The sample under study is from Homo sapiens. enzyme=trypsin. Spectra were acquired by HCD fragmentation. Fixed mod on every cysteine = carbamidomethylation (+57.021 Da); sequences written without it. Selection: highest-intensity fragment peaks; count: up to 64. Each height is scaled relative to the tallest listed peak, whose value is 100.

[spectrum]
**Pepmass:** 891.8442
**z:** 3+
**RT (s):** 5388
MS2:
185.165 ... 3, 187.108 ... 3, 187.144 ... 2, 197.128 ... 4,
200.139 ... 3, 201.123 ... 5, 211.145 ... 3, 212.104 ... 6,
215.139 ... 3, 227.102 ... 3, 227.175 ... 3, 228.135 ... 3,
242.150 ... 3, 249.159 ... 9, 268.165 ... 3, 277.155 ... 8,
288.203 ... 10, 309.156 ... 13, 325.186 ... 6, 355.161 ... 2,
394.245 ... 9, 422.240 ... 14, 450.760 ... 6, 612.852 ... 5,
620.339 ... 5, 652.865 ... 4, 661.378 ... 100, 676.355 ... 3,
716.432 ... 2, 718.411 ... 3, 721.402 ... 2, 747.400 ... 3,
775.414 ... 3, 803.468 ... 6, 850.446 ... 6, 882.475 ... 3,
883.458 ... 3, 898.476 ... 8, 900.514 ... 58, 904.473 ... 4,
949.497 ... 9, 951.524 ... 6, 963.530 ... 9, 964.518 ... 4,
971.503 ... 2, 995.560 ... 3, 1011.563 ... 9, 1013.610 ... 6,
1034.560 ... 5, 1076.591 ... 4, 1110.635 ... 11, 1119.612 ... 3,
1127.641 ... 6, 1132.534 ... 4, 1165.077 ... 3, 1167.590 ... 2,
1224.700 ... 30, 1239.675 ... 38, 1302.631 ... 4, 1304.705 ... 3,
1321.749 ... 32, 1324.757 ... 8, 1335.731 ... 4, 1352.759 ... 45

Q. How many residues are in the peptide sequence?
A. Residue count: 23.

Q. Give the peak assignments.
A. {"200.14": "int NL-CO", "201.12": "int IS", "211.15": "int IP", "212.10": "int PN", "228.14": "int NL", "249.16": "int YI-CO", "277.16": "int YI", "288.20": "y2", "309.16": "int PPN", "325.19": "int PNL", "422.24": "int IPPN", "450.76": "y8++", "612.85": "y11++", "620.34": "b10++", "652.87": "y12-NH3++", "661.38": "y12++", "716.43": "y6", "803.47": "y7", "898.48": "b7", "900.51": "y8", "1011.56": "b8", "1013.61": "y9", "1110.64": "b9", "1127.64": "y10", "1224.70": "y11", "1239.68": "b10", "1321.75": "y12", "1324.76": "a11", "1335.73": "b11-NH3", "1352.76": "b11"}

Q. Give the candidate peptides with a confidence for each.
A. (ac)-LYISKNHLVEIPPNLPSSLVELR
Match probability: 0.95

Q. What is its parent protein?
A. Biglycan (BGN, P21810), residues 143 to 165.

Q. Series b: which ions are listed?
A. b7, b8, b9, b10 and b11.

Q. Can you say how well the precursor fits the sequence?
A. Compared with the calculated m/z (891.8373), the error amounts to +7.7 ppm.